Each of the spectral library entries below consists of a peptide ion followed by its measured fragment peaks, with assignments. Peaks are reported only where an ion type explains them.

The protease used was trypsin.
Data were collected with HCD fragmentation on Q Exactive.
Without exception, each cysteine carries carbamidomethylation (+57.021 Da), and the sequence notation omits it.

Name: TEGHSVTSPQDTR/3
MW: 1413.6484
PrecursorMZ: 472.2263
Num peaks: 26
101.071 134 imm. Q
110.072 322 imm. H
159.113 142 SV-CO internal
175.119 407 y1
185.092 97 SP internal
187.108 135 SV internal
195.089 94 GH internal
203.103 212 a2
226.118 162 PQ internal
231.098 87 b2
276.167 999 y2
300.142 171 y5-NH3++
308.657 847 y5++
341.146 145 PQD internal
391.194 277 y3
502.230 146 y4-NH3
512.214 163 b5
519.254 426 y4
593.266 208 b6-H2O
611.279 136 b6
616.310 783 y5
694.321 181 b7-H2O
703.339 206 y6
781.354 125 b8-H2O
799.363 99 b8
804.387 132 y7
Match confidence: 90%

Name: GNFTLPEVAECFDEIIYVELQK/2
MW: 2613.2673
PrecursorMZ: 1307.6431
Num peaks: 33
120.081 248 imm. F
172.072 322 b2
227.103 407 PE internal
231.113 122 FT-H2O internal
249.123 143 FT internal
258.144 161 y2-NH3
275.171 154 y2
319.140 355 b3
326.172 416 PEV internal
388.257 282 y3
397.210 213 PEVA internal
402.178 999 b4-H2O
420.188 594 b4
505.278 266 a5
515.263 795 b5-H2O
517.302 623 y4
526.252 241 PEVAE internal
533.272 345 b5
616.369 358 y5
779.432 760 y6
841.416 103 b8-NH3
858.430 103 b8
892.517 455 y7
1005.601 150 y8
1041.513 423 y17++
1042.010 598 y17++ iso1
1134.644 190 y9
1249.667 215 y10
1396.739 218 y11
1556.771 347 y12
1685.811 309 y13
1756.854 616 y14
1855.935 172 y15
Match confidence: 99%

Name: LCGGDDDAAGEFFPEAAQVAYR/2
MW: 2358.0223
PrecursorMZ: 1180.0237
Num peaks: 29
136.076 36 imm. Y
175.118 102 y1
274.122 120 b2
338.183 48 y2
390.109 50 CGGD internal
409.221 233 y3
503.195 35 b5
508.288 124 y4
618.213 36 b6
636.347 123 y5
707.384 172 y6
715.239 48 b7-H2O
778.415 46 y7
786.267 82 b8-H2O
804.287 28 b8
857.310 32 b9-H2O
907.461 34 y8
1004.519 999 y9
1005.521 999 y9 iso1
1061.382 35 b11
1151.590 275 y10
1298.664 279 y11
1427.706 76 y12
1467.691 32 y13-NH3
1484.715 276 y13
1555.777 166 y14
1626.774 47 y15
1741.800 31 y16
1742.811 46 y16 iso1
Match confidence: 99%